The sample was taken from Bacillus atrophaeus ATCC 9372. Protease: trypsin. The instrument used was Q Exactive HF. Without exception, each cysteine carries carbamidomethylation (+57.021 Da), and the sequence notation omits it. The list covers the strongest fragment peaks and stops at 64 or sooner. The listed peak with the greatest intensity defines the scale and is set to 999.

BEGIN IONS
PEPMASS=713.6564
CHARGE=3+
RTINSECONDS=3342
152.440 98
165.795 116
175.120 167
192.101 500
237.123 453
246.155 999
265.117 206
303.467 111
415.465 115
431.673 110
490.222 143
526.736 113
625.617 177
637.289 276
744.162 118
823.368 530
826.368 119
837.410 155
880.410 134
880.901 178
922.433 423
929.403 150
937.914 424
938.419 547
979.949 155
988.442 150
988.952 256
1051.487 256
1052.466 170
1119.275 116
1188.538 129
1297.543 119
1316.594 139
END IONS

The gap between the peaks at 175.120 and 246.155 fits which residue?
The difference is 71.035, which corresponds to alanine (A), residue mass 71.037.

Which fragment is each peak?
175.120,y1
246.155,y2
490.222,y4
637.289,y5
922.433,y7
1051.487,y8
1188.538,y9
880.410,y14++
937.914,y15++
625.617,y15+++
988.442,y16++
265.117,b2
823.368,b7
1316.594,b11
929.403,y15-NH3++
979.949,y16-NH3++
880.901,b14-H2O++
237.123,a2
938.419,y15++ isotope
988.952,y16++ isotope

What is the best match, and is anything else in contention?
YTDSNNKQHEVWFEDAR, 0.99